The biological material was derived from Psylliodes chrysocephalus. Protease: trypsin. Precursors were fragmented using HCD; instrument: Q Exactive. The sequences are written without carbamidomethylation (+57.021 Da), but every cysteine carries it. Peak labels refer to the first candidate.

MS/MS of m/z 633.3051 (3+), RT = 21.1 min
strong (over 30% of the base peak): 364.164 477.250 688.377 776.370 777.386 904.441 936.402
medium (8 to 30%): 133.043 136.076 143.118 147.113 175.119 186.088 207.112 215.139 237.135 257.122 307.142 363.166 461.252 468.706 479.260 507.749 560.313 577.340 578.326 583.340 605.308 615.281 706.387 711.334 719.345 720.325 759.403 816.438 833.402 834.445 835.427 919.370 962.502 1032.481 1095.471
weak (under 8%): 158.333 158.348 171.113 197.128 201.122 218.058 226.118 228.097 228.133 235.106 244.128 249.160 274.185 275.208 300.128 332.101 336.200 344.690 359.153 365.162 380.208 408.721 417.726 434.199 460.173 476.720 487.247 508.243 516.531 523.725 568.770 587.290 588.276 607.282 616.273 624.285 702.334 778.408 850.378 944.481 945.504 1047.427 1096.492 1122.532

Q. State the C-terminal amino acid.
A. Lysine, i.e. K.

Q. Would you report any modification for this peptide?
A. Nope.

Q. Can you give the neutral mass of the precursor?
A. It comes to 1896.893 Da, via (m/z − 1.00728) × 3.

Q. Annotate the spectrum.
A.
y1 +K	147.113
y2 +C	307.142
y3 +G	364.164
y4 +I	477.250
y5 +Q	605.308
y6 +N	719.345
y7 +G	776.370
y8 +C	936.402
y8²⁺	468.706
b4	479.260
b5 +V	578.326
b6 +Q	706.387
b8 +AG	834.445
b8²⁺	417.726
b9 +Q	962.502
b10 +C	1122.532
b13²⁺ +GNQ	711.334
y5-NH3	588.276
y8-NH3	919.370
y9-NH3	1047.427
b4-H2O	461.252
b5-H2O	560.313
b6-H2O	688.377
b6-H2O²⁺	344.690
b7-H2O²⁺	380.208
b8-H2O	816.438
b8-H2O²⁺	408.721
a2	215.139
int(IG-CO)	143.118
int(IG)	171.113
int(GQ)	186.088
int(CG)	218.058
int(VQ)	228.133
int(VH)	237.135
int(QAG)	257.122
int(GNQ)	300.128
int(CGN)	332.101
int(VHV)	336.200
immonium C(cam)	133.043

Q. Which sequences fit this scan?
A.
1. EIVHVQAGQCGNQIGCK: near certain, 99%

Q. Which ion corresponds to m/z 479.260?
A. m/z 479.260 corresponds to b4, i.e. the first 4 residues (EIVH), charge 1+.

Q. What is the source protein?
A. Tubulin beta chain (PSYICH_LOCUS1766, A0A9P0CFZ7), residues 3 to 19.